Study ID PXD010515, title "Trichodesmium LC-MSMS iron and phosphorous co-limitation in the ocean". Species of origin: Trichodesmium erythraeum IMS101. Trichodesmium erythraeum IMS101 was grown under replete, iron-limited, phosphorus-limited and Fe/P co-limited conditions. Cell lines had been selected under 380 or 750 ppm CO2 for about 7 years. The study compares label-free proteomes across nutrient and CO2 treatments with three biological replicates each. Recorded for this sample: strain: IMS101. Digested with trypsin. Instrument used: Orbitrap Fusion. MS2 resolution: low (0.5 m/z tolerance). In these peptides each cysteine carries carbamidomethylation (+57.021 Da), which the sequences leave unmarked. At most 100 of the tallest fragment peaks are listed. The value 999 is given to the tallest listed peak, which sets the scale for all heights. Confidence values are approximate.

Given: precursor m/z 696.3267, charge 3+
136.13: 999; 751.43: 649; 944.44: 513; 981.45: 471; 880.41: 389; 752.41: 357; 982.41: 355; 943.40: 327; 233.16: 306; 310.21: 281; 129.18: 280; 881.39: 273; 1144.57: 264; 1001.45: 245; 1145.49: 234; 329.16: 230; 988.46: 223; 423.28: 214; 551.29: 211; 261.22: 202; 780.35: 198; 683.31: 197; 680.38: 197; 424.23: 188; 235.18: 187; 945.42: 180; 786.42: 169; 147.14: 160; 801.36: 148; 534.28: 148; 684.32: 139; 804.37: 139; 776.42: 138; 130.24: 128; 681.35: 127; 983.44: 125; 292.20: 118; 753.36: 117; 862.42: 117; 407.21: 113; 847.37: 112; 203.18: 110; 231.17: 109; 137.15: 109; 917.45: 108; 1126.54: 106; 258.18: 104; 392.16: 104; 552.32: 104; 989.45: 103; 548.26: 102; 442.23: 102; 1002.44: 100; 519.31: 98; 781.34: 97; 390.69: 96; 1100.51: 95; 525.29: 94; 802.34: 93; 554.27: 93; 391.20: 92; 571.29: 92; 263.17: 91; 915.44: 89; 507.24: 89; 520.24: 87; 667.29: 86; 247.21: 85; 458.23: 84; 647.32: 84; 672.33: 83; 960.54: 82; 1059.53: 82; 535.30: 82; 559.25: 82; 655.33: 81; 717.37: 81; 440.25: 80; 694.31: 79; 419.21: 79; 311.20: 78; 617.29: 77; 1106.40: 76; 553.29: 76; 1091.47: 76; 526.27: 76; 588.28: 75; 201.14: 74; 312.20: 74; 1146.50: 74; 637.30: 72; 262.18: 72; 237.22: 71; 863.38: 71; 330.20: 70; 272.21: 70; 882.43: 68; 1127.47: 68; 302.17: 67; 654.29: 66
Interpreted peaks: 136.13 (Imm-Y), 147.14 (y1), 292.20 (b2), 310.21 (y2), 390.69 (b6²⁺), 407.21 (b3), 423.28 (y3), 534.28 (y4-NH3), 551.29 (y4), 552.32 (y4 M+1), 554.27 (b4), 654.29 (y10²⁺), 655.33 (a5), 680.38 (y5), 683.31 (b5), 751.43 (y6), 752.41 (y6 M+1), 780.35 (b6), 781.34 (b6 M+1), 862.42 (y7-H2O), 880.41 (y7), 881.39 (y7 M+1), 915.44 (a7), 943.40 (b7), 981.45 (y8), 982.41 (y8 M+1), 1106.40 (b8), 1144.57 (y9), 1145.49 (y9 M+1)
Proposed peptides:
1. YKDFEPYYTEAEQLYK - 0.99
Modified residues: none
Calculated mass: 2085.9571 Da
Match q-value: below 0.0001
Protein's organism: Trichodesmium erythraeum
Order not shown by the fragments: Y1-K2